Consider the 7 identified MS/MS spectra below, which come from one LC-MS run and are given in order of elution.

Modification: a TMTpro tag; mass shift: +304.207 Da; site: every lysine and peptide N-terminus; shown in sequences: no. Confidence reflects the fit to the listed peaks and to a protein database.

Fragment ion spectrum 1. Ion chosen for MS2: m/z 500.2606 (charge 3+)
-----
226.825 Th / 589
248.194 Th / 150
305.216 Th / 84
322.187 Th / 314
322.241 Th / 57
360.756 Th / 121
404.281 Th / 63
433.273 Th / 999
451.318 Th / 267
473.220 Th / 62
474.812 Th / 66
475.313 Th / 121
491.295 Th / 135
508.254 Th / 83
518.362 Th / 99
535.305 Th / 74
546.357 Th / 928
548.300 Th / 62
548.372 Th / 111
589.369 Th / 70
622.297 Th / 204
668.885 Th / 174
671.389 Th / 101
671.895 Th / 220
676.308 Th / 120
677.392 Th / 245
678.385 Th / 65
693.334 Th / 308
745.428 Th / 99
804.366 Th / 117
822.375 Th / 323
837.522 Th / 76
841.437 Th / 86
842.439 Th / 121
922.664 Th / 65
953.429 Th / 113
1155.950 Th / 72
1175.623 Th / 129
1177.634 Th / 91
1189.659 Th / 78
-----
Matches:
  QLMEANTTMR - 0.99
Ions assigned: 508.254 is y4, 622.297 is y5, 693.334 is y6, 822.375 is y7, 433.273 is b1, 546.357 is b2, 677.392 is b3, 676.308 is y6-NH3, 804.366 is y7-H2O, 518.362 is a2, 305.216 is intact tag

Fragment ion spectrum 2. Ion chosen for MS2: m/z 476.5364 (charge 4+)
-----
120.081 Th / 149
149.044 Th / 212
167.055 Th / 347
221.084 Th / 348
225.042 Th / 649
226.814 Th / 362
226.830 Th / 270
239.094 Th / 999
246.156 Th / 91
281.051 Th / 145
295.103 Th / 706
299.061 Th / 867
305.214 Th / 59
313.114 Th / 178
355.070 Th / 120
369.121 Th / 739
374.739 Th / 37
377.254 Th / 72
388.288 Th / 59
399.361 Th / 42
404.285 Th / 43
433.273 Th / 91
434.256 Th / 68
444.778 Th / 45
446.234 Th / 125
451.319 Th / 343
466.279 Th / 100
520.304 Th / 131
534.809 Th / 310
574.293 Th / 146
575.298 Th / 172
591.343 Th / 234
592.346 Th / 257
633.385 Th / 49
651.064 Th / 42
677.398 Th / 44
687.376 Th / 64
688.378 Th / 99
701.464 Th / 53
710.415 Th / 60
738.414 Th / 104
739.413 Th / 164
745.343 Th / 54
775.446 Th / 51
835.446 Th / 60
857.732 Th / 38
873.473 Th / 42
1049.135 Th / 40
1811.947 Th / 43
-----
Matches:
  EIIDRHLAEAK - 0.90
Ions assigned: 451.319 is y1, 434.256 is b1, 775.446 is b4, 466.279 is b5 2+, 534.809 is b6 2+, 633.385 is y3-H2O, 305.214 is intact tag
Apparently also in the isolation window: QSAFLQAEAR/3 at m/z 475.60, with 246.156 is y2, 446.234 is y4, 520.304 is b2, 574.293 is y5, 591.343 is b3, 687.376 is y6, 738.414 is b4

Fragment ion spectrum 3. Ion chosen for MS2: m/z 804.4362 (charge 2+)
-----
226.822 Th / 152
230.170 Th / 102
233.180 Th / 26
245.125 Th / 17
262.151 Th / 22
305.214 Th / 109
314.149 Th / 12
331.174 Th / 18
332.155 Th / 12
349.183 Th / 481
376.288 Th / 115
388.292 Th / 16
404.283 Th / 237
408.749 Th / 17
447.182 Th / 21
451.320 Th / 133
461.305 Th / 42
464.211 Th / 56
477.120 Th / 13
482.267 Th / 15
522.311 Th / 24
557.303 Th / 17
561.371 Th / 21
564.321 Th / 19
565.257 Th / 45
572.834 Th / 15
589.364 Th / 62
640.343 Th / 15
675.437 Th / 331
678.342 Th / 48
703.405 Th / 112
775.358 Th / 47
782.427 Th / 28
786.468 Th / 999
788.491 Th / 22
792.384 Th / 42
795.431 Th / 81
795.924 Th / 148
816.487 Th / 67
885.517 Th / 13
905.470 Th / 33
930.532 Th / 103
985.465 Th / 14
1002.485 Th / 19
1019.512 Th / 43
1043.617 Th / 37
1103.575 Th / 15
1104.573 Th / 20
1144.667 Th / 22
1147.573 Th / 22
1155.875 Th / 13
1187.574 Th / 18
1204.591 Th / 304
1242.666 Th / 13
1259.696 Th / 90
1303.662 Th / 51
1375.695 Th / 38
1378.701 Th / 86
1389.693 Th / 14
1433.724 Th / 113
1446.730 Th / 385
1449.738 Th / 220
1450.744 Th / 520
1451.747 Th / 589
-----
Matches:
  VGQNLNLTDSSR - 0.99
Ions assigned: 262.151 is y2, 349.183 is y3, 464.211 is y4, 565.257 is y5, 678.342 is y6, 792.384 is y7, 905.470 is y8, 1019.512 is y9, 1147.573 is y10, 1204.591 is y11, 404.283 is b1, 461.305 is b2, 589.364 is b3, 703.405 is b4, 816.487 is b5, 930.532 is b6, 1043.617 is b7, 1144.667 is b8, 1259.696 is b9, 245.125 is y2-NH3, 331.174 is y3-H2O, 332.155 is y3-NH3, 447.182 is y4-NH3, 775.358 is y7-NH3, 1002.485 is y9-NH3, 1187.574 is y11-NH3, 1242.666 is b9-NH3, 376.288 is a1, 561.371 is a3, 788.491 is a5, 795.431 is precursor-H2O 2+, 795.924 is precursor-NH3 2+, 305.214 is intact tag

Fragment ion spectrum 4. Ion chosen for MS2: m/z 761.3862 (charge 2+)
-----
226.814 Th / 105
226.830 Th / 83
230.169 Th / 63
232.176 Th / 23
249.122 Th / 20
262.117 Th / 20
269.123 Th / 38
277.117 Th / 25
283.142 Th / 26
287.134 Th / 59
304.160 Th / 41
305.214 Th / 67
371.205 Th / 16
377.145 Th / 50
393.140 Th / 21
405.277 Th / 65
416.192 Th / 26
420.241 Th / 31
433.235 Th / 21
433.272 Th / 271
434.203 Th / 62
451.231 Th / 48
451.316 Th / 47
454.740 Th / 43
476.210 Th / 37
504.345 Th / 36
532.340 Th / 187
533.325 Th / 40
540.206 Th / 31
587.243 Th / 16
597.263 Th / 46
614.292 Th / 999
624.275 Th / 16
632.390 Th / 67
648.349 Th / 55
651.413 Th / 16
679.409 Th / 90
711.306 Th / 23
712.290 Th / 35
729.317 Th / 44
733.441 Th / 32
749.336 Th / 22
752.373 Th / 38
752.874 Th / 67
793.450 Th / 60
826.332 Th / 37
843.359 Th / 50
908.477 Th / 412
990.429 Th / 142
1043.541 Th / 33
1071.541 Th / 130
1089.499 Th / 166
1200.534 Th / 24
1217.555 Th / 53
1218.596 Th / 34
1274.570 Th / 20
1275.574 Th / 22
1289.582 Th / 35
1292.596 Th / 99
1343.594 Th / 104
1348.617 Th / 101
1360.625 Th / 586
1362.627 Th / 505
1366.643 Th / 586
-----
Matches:
  QVFNDYFER - 0.99
Ions assigned: 304.160 is y2, 451.231 is y3, 614.292 is y4, 729.317 is y5, 843.359 is y6, 990.429 is y7, 1089.499 is y8, 433.272 is b1, 532.340 is b2, 679.409 is b3, 793.450 is b4, 908.477 is b5, 1071.541 is b6, 287.134 is y2-NH3, 434.203 is y3-NH3, 597.263 is y4-NH3, 711.306 is y5-H2O, 712.290 is y5-NH3, 826.332 is y6-NH3, 405.277 is a1, 504.345 is a2, 651.413 is a3, 1043.541 is a6, 752.373 is precursor-H2O 2+, 752.874 is precursor-NH3 2+, 249.122 is int(FE-CO), 262.117 is int(FN), 277.117 is int(FE), 377.145 is int(FND), 393.140 is int(NDY), 476.210 is int(VFND), 540.206 is int(FNDY), 305.214 is intact tag

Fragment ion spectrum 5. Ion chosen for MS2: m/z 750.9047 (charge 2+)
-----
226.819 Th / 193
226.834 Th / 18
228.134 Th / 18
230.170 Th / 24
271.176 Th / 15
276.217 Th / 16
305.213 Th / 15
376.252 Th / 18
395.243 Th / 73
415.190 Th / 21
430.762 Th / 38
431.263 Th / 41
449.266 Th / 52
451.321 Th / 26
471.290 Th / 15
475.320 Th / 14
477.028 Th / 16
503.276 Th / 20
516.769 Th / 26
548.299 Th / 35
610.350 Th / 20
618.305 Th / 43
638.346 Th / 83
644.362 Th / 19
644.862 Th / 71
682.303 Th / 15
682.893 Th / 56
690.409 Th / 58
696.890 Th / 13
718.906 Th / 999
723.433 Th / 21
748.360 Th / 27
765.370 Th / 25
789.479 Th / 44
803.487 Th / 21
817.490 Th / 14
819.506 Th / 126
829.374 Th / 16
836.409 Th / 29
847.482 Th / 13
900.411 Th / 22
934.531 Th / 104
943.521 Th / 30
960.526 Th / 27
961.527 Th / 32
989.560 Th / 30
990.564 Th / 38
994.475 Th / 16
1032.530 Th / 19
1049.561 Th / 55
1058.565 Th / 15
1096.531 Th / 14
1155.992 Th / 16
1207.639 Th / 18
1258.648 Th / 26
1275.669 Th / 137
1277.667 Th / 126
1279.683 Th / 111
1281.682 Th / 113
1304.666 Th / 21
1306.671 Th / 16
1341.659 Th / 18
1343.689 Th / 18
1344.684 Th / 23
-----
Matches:
  M[+15.9949]DDFALTVLR - 0.90
Ions assigned: 819.506 is y7, 934.531 is y8, 1049.561 is y9, 682.303 is b3, 829.374 is b4, 900.411 is b5, 271.176 is y2-NH3, 471.290 is y4-NH3, 1032.530 is y9-NH3, 516.769 is y9-NH3 2+, 503.276 is b2-CH4SO, 618.305 is b3-CH4SO, 765.370 is b4-CH4SO, 836.409 is b5-CH4SO, 1096.531 is b7-H2O, 718.906 is precursor-CH4SO 2+, 305.213 is intact tag

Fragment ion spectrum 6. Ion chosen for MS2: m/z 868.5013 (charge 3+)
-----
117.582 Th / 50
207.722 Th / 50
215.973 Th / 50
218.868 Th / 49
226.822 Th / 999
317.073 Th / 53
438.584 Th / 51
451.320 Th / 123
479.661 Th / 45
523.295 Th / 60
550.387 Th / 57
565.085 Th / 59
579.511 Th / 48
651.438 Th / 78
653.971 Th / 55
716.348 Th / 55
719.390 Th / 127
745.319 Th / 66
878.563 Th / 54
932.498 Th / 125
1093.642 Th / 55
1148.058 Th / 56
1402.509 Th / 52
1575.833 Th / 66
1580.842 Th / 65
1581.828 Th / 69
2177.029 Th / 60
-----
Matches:
  DGELVNIEVQPLNGGLTVK - 0.90
Ions assigned: 451.320 is y1, 550.387 is y2, 651.438 is y3, 878.563 is y6, 719.390 is b4, 932.498 is b6

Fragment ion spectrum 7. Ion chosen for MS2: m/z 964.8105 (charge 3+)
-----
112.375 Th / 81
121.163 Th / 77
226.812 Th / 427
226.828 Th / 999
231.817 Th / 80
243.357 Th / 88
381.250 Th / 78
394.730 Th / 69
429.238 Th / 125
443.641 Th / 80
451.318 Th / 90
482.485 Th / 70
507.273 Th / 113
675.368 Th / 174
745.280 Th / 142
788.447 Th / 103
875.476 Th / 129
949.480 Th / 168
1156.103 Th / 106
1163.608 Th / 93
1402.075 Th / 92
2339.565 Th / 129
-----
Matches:
  SDPALSAFEFDNMTINNATFQVR - 0.90
Ions assigned: 949.480 is y8, 1163.608 is y10, 507.273 is b2, 675.368 is b4, 788.447 is b5, 875.476 is b6

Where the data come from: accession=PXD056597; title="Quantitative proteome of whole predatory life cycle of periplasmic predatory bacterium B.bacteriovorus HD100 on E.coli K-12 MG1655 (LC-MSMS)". Sample organism: Bdellovibrio bacteriovorus HD100. The digestion used trypsin. Acquired on Orbitrap Fusion Lumos.